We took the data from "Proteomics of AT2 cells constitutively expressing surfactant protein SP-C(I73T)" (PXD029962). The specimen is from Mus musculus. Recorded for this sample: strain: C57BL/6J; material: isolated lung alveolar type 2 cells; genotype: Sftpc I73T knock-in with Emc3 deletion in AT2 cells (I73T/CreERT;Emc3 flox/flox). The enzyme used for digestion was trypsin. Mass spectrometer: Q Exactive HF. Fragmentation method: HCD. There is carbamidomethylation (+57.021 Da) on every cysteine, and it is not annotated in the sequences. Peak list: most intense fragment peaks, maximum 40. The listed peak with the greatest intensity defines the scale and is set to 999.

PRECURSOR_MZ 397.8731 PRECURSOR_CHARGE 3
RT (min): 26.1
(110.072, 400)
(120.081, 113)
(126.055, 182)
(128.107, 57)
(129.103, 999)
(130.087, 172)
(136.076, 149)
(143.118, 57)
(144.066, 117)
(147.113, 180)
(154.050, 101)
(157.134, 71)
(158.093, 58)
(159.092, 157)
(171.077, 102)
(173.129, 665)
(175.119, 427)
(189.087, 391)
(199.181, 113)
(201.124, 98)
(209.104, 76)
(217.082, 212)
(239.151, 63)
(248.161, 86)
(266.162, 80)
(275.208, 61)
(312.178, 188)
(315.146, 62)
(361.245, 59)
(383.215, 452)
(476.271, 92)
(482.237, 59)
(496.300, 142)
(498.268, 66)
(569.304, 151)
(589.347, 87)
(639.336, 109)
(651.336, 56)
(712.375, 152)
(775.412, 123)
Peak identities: {"147.113": "y1+ +K", "275.208": "y2+ +K", "589.347": "y4+ +WQ", "775.412": "y6+ +AD", "201.124": "b2+ +SL", "129.103": "y1-H2O+", "130.087": "y1-NH3+", "173.129": "a2+", "159.092": "imm(W)"}
Assignment: SLSEADWQKK (99%)
Modifications: none
Elemental formula: C52H82N14O18
Monoisotopic mass: 1190.5932 Da
Bond coverage: 5 of 9
Source protein: Methionine-R-sulfoxide reductase B2, mitochondrial (Msrb2, Q78J03)
Protein positions: 41-50
Taxon: Mus musculus
Order taken from the database: S1-L2, S3-E4, A5-D6, W7-Q8
Another precursor seems to contribute: DTHKSEIAHR, charge 3, m/z 398.54; its peaks: y1+ 175.119, b2+ 217.082, y2+ 312.178, y3+ 383.215, b4+ 482.237, y4+ 496.300, y6+ 712.375